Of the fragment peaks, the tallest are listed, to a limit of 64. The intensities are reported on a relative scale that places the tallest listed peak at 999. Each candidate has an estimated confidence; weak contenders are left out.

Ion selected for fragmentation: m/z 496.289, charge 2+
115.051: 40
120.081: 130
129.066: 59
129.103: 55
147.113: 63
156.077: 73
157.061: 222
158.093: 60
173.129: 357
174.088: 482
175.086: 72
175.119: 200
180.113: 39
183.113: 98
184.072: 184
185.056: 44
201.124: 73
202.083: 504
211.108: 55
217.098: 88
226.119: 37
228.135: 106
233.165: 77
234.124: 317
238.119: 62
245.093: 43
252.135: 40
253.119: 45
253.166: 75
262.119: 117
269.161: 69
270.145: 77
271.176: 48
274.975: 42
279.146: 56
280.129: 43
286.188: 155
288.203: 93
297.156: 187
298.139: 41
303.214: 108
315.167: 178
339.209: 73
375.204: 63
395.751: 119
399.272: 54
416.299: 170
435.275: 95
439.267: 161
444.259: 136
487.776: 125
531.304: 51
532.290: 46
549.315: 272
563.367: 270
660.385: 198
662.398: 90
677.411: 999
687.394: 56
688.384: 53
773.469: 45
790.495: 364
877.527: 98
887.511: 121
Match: NSINFLRK
Confidence: very high
Mods: none; Formula: C44H74N14O12; Theoretical neutral mass: 990.5611 Da; Matched intensity: 70%; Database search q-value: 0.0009; From protein: Chitinase (MGAL_10B011219, A0A8B6E560); Protein's organism: Mytilus galloprovincialis; Order not shown by the fragments: none
Identified fragments:
115.051: 40 ?
120.081: 130 immonium F
129.066: 59 ?
129.103: 55 y1-H2O
147.113: 63 y1
156.077: 73 ?
157.061: 222 ?
158.093: 60 ?
173.129: 357 internal-SI-CO
174.088: 482 a2
175.086: 72 ?
175.119: 200 ?
180.113: 39 ?
183.113: 98 internal-SI-H2O
184.072: 184 b2-H2O
185.056: 44 b2-NH3
201.124: 73 internal-SI
202.083: 504 b2
211.108: 55 ?
217.098: 88 ?
226.119: 37 ?
228.135: 106 internal-IN
233.165: 77 ?
234.124: 317 internal-NF-CO
238.119: 62 ?
245.093: 43 ?
252.135: 40 ?
253.119: 45 ?
253.166: 75 ?
262.119: 117 internal-NF
269.161: 69 ?
270.145: 77 ?
271.176: 48 ?
274.975: 42 ?
279.146: 56 ?
280.129: 43 ?
286.188: 155 y2-NH3
288.203: 93 ?
297.156: 187 b3-H2O
298.139: 41 b3-NH3
303.214: 108 y2
315.167: 178 b3
339.209: 73 y5(2+)
375.204: 63 internal-INF
395.751: 119 y6(2+)
399.272: 54 y3-NH3
416.299: 170 y3
435.275: 95 ?
439.267: 161 y7(2+)
444.259: 136 ?
487.776: 125 parent-NH3(2+)
531.304: 51 internal-NFLR
532.290: 46 ?
549.315: 272 ?
563.367: 270 y4
660.385: 198 y5-NH3
662.398: 90 ?
677.411: 999 y5
687.394: 56 ?
688.384: 53 ?
773.469: 45 y6-NH3
790.495: 364 y6
877.527: 98 y7
887.511: 121 ?

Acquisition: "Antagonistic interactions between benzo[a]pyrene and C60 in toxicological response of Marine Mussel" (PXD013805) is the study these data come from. The sample was taken from Mytilus galloprovincialis. Digestive gland homogenised in RIPA buffer; 100 µg protein digested by FASP with trypsin, STAGE-tip cleanup; nano RSLC separation, positive ESI on Orbitrap Velos Pro, data-dependent top-10 CID, label-free. The sample: material: digestive gland. Protein cleavage by trypsin. These spectra were measured on LTQ Orbitrap Velos.